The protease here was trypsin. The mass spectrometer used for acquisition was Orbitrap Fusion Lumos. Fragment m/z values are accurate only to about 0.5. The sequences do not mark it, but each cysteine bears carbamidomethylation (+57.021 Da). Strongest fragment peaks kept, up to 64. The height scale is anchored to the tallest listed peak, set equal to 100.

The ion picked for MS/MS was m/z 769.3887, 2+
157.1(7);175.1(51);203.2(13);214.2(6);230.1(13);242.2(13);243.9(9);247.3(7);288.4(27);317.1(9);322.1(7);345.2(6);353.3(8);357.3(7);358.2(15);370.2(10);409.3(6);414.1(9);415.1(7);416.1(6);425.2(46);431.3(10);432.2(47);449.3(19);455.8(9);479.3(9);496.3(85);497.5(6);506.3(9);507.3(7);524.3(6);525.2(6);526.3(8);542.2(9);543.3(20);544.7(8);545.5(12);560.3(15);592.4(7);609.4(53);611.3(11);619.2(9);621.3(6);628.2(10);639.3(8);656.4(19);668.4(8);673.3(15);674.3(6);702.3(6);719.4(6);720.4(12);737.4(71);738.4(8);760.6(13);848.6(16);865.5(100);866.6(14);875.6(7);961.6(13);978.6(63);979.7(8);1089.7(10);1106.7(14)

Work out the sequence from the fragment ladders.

Precursor neutral mass is 1536.763 Da (m/z 769.3887, charge state 2+).

With water plus a proton (19.018) as the starting point, the y ladder from the C-terminus reads:
y2 288.4: +269.4 = possibly L/I + R (order not shown)
y3 425.2: +136.8 = H
y4 496.3: +71.1 = A
y5 609.4: +113.1 = L/I
y6 737.4: +128.0 = K/Q
y7 865.5: +128.1 = K/Q
y8 978.6: +113.1 = L/I
y9 1106.7: +128.1 = K/Q
Last y ion to MH+: 431.1 = a gap, not read here

b ions in order from the N-terminus, measured from a proton (1.007):
b2 203.2: +202.2 = possibly A + M, or D + S, or T + T (order not shown)
b3 317.1: +113.9 = N
b4 432.2: +115.1 = D
b5 560.3: +128.1 = K/Q
b6 673.3: +113.0 = L/I

These steps get as far as [202.2 Da]ND(K/Q)L(K/Q)(K/Q)LAH[269.4 Da], leaving the gaps open. L = Leu or Ile.

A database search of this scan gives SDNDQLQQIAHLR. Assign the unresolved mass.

The gap of 202.2 is SD, calculated 202.059.
The gap of 269.4 is LR, calculated 269.185.
Calculated mass 1536.764 Da; observed 1536.763 Da.

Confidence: 99%
Annotated peaks:
157.1 → y1-H2O+
175.1 → y1+ or a2+
203.2 → b2+
288.4 → y2+
317.1 → b3+
414.1 → b4-H2O+
425.2 → y3+
432.2 → b4+
479.3 → y4-NH3+
496.3 → y4+
542.2 → b5-H2O+
543.3 → b5-NH3+
560.3 → b5+
592.4 → y5-NH3+
609.4 → y5+
611.3 → y10++
668.4 → y11++
673.3 → b6+
674.3 → b6+ isotope
719.4 → y6-H2O+
737.4 → y6+
738.4 → y6+ isotope
760.6 → p-H2O++
848.6 → y7-NH3+
865.5 → y7+
866.6 → y7+ isotope
961.6 → y8-NH3+
978.6 → y8+
979.7 → y8+ isotope
1106.7 → y9+